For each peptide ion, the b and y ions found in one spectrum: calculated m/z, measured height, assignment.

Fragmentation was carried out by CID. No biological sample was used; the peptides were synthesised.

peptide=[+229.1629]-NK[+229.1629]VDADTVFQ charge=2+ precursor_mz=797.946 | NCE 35
(294.14 0.06) y2
(493.81 0.03) b5 2+
(494.26 0.02) y4
(551.32 0.53) b6 2+
(601.84 0.41) b7 2+
(609.29 0.02) y5
(651.38 0.87) b8 2+
(680.33 0.07) y6
(701.47 0.04) b2
(724.91 1.00) b9 2+
(915.57 0.14) b4
(986.60 0.02) b5
(1101.63 0.06) b6
(1202.68 0.04) b7
(1301.75 0.10) b8
(1448.81 0.03) b9

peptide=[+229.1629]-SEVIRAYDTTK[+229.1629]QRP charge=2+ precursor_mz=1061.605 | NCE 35
(446.24 0.02) b2
(545.31 0.04) b3
(619.34 0.01) y8 2+
(658.40 0.03) b4
(757.49 0.02) y4
(814.50 0.09) b5
(838.99 0.11) y12 2+
(858.54 0.03) y5
(861.99 0.12) b11 2+
(885.54 0.02) b6
(903.51 0.03) y13 2+
(926.02 0.06) b12 2+
(959.58 0.92) y6
(1004.07 0.52) b13 2+
(1048.60 0.03) b7
(1074.61 0.01) y7
(1163.63 1.00) b8
(1237.67 0.03) y8
(1308.71 0.06) y9
(1722.98 0.01) b11
(1851.04 0.02) b12

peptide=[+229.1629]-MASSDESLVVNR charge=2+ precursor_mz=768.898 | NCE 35
(289.16 0.02) y2
(344.21 0.03) y6 2+
(361.21 0.25) b1
(388.23 0.04) y3
(432.25 0.18) b2
(487.30 0.09) y4
(509.76 0.02) y9 2+
(519.28 0.08) b3
(553.28 0.01) y10 2+
(588.80 0.05) y11 2+
(600.38 0.03) y5
(606.31 0.11) b4
(687.41 0.37) y6
(721.34 0.94) b5
(816.46 1.00) y7
(850.38 0.29) b6
(931.48 0.10) y8
(937.41 0.17) b7
(1018.52 0.15) y9
(1050.50 0.27) b8
(1105.55 0.33) y10
(1149.57 0.31) b9
(1176.59 0.46) y11
(1248.63 0.14) b10
(1362.68 0.16) b11

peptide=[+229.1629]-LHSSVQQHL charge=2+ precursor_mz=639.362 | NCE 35
(269.16 0.13) y2
(343.25 0.06) b1
(356.19 0.01) y6 2+
(397.22 0.03) y3
(441.26 0.07) b6 2+
(480.31 0.08) b2
(505.29 0.27) b7 2+
(525.28 0.04) y4
(567.35 0.06) b3
(573.81 1.00) b8 2+
(624.35 0.12) y5
(654.38 0.04) b4
(711.38 0.03) y6
(753.45 0.13) b5
(798.41 0.06) y7
(881.50 0.21) b6
(935.47 0.07) y8
(1009.56 0.43) b7

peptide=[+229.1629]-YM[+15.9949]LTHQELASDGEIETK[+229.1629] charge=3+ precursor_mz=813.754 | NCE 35
(303.69 0.01) y3 2+
(360.23 0.03) y4 2+
(376.28 0.31) y1
(393.23 0.01) b1
(424.75 0.02) y5 2+
(446.23 0.06) b5 2+
(477.32 0.47) y2
(510.26 0.29) b6 2+
(540.27 0.04) b2
(554.29 0.02) y8 2+
(574.78 0.75) b7 2+
(589.81 0.07) y9 2+
(606.37 1.00) y3
(631.33 0.61) b8 2+
(646.35 0.06) y10 2+
(653.35 0.09) b3
(666.84 0.95) b9 2+
(710.36 0.26) b10 2+
(719.45 0.70) y4
(754.40 0.13) b4
(767.87 0.80) b11 2+
(774.90 0.13) y12 2+
(796.38 0.46) b12 2+
(843.43 0.11) y13 2+
(848.49 0.12) y5
(860.91 0.93) b13 2+
(891.46 0.17) b5
(893.95 0.02) y14 2+
(905.51 0.58) y6
(917.45 0.63) b14 2+
(950.50 0.03) y15 2+
(981.97 0.92) b15 2+
(1019.52 0.07) b6
(1020.54 0.32) y7
(1024.01 0.22) y16 2+
(1032.49 0.23) b16 2+
(1107.57 0.57) y8
(1148.56 0.03) b7
(1178.61 0.26) y9
(1261.64 0.03) b8
(1291.69 0.09) y10
(1332.68 0.02) b9
(1419.71 0.03) b10
(1420.74 0.06) y11
(1833.89 0.01) b14

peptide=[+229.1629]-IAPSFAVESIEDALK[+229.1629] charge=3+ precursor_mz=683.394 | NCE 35
(343.25 0.06) b1
(376.28 1.00) y1
(414.29 0.06) b2
(489.36 0.37) y2
(560.40 0.07) y3
(567.32 0.03) y8 2+
(598.38 0.03) b4
(652.37 0.07) y10 2+
(675.42 0.12) y4
(745.44 0.22) b5
(804.47 0.15) y5
(816.48 0.03) b6
(915.55 0.04) b7
(917.55 0.01) y6
(1044.59 0.04) b8

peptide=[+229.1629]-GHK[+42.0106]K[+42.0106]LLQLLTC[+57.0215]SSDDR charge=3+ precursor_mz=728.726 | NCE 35
(290.15 0.06) y2
(382.73 0.13) b4 2+
(405.17 0.02) y3
(420.66 0.01) y7 2+
(424.25 0.03) b2
(439.28 0.28) b5 2+
(492.20 0.05) y4
(495.82 0.17) b6 2+
(533.75 0.02) y9 2+
(559.85 0.62) b7 2+
(579.24 0.08) y5
(594.36 0.03) b3
(597.77 0.18) y10 2+
(616.39 1.00) b8 2+
(672.93 0.45) b9 2+
(710.86 0.08) y12 2+
(739.27 0.17) y6
(764.46 0.04) b4
(795.91 0.03) y13 2+
(803.47 0.03) b11 2+
(840.32 0.37) y7
(846.99 0.08) b12 2+
(877.55 0.04) b5
(880.96 0.08) y14 2+
(890.50 0.03) b13 2+
(948.02 0.10) b14 2+
(949.49 0.06) y15 2+
(953.40 0.22) y8
(990.63 0.04) b6
(1005.53 0.06) b15 2+
(1066.48 0.10) y9
(1118.69 0.02) b7
(1194.54 0.05) y10
(1307.63 0.02) y11
(1344.86 0.01) b9

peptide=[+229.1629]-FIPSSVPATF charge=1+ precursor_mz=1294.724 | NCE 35
(377.24 0.07) b1
(435.22 0.05) y4
(490.32 0.35) b2
(587.38 0.01) b3
(674.41 0.07) b4
(761.44 0.42) b5
(805.41 0.18) y8
(860.51 1.00) b6
(918.49 0.05) y9
(957.56 0.02) b7
(1028.60 0.12) b8
(1129.65 0.33) b9

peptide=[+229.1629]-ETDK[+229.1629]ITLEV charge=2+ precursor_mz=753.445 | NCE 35
(359.21 0.05) b1
(460.26 0.01) b2
(466.30 0.07) y6 2+
(523.82 0.16) y7 2+
(574.34 0.33) y5
(575.29 0.38) b3
(630.38 0.43) b7 2+
(694.91 1.00) b8 2+
(931.60 0.25) y6
(932.55 0.14) b4
(1045.63 0.02) b5
(1046.63 0.02) y7
(1146.68 0.01) b6
(1147.68 0.05) y8
(1259.76 0.01) b7

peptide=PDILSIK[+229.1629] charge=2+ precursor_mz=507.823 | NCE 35
(213.09 0.23) b2
(326.17 0.42) b3
(345.24 0.02) y4 2+
(376.28 0.78) y1
(401.78 0.06) y5 2+
(439.26 0.37) b4
(459.30 0.02) y6 2+
(489.36 0.73) y2
(526.29 0.15) b5
(576.39 1.00) y3
(639.37 0.13) b6
(689.48 0.37) y4
(802.56 0.11) y5
(917.59 0.01) y6

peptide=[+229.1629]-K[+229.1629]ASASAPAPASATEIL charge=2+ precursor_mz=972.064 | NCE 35
(571.85 0.10) b8 2+
(587.43 0.04) b1
(620.38 0.01) b9 2+
(655.90 0.13) b10 2+
(658.47 0.02) b2
(699.41 0.09) b11 2+
(734.93 0.15) b12 2+
(745.50 0.02) b3
(785.45 0.17) b13 2+
(801.44 0.09) y8
(816.53 0.06) b4
(849.97 1.00) b14 2+
(903.57 0.14) b5
(906.52 0.63) b15 2+
(974.60 0.12) b6
(1040.56 0.02) y11
(1071.66 0.01) b7
(1142.69 0.40) b8
(1310.78 0.06) b10
(1397.82 0.02) b11
(1468.85 0.02) b12